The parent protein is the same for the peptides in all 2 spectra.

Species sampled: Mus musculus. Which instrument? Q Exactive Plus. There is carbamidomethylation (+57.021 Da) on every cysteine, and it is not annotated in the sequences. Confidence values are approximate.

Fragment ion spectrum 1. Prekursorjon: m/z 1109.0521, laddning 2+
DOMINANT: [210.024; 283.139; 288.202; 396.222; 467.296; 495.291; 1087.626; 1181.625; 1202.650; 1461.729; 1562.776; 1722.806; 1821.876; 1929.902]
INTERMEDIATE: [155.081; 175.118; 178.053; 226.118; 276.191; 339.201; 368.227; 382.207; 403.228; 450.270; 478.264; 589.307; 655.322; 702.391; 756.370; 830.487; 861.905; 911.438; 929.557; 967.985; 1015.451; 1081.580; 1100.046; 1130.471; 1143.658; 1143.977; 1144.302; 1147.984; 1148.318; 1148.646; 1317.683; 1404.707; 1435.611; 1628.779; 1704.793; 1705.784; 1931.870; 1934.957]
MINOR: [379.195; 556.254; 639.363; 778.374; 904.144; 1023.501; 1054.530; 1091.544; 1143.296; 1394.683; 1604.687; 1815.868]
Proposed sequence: GPQLVCTGSDDGTVKLWDIR
Estimated probability: 99%
Assigned peaks:
m/z 155.081: b2
m/z 175.118: y1
m/z 226.118: internal PQ
m/z 283.139: b3
m/z 288.202: y2
m/z 339.201: internal PQL
m/z 368.227: a4
m/z 379.195: b4-NH3
m/z 396.222: b4
m/z 403.228: y3
m/z 467.296: a5
m/z 478.264: b5-NH3
m/z 495.291: b5
m/z 589.307: y4
m/z 655.322: b6
m/z 702.391: y5
m/z 756.370: b7
m/z 830.487: y6
m/z 861.905: y15++
m/z 911.438: y16++
m/z 929.557: y7
m/z 967.985: y17++
m/z 1015.451: b10
m/z 1023.501: y18-NH3++
m/z 1087.626: y9
m/z 1100.046: parent-H2O++
m/z 1130.471: b11
m/z 1202.650: y10
m/z 1317.683: y11
m/z 1404.707: y12
m/z 1461.729: y13
m/z 1562.776: y14
m/z 1628.779: b16
m/z 1704.793: y15-H2O
m/z 1705.784: y15-NH3
m/z 1722.806: y15
m/z 1821.876: y16
m/z 1929.902: b18
m/z 1934.957: y17

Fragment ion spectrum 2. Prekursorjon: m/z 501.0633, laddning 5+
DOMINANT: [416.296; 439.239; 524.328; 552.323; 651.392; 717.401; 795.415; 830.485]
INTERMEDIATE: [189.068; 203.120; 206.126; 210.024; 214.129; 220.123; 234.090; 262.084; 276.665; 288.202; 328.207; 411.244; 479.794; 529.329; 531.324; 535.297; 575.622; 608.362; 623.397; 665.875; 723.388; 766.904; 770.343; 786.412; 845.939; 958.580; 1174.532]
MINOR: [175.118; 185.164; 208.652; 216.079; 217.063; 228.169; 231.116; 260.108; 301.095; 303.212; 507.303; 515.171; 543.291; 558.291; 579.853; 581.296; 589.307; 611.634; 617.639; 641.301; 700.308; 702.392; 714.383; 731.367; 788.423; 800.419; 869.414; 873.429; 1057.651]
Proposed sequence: RGPQLVCTGSDDGTVKLWDIRK
Estimated probability: 99%
Assigned peaks:
m/z 208.652: y3++
m/z 214.129: b2
m/z 220.123: b4++
m/z 228.169: internal VK
m/z 234.090: internal CT-CO
m/z 260.108: internal VC
m/z 262.084: internal CT
m/z 276.665: b5++
m/z 303.212: y2
m/z 411.244: a4
m/z 416.296: y3
m/z 439.239: b4
m/z 479.794: y7++
m/z 524.328: a5
m/z 529.329: y8++
m/z 531.324: y4
m/z 535.297: b5-NH3
m/z 543.291: internal KLWD
m/z 552.323: b5
m/z 579.853: y9++
m/z 608.362: y10++
m/z 617.639: y16+++
m/z 623.397: a6
m/z 651.392: b6
m/z 665.875: y11++
m/z 714.383: y12-H2O++
m/z 717.401: y5
m/z 723.388: y12++
m/z 766.904: y13++
m/z 786.412: y14-H2O++
m/z 795.415: y14++
m/z 830.485: y6
m/z 845.939: y15++
m/z 958.580: y7
m/z 1057.651: y8

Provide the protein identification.
U5 small nuclear ribonucleoprotein 40 kDa protein (Snrnp40, Q6PE01).

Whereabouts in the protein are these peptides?
RGPQLVCTGSDDGTVKLWDIRK (163-184), GPQLVCTGSDDGTVKLWDIR (164-183).

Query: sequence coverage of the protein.
22 of 358 residues covered (6%).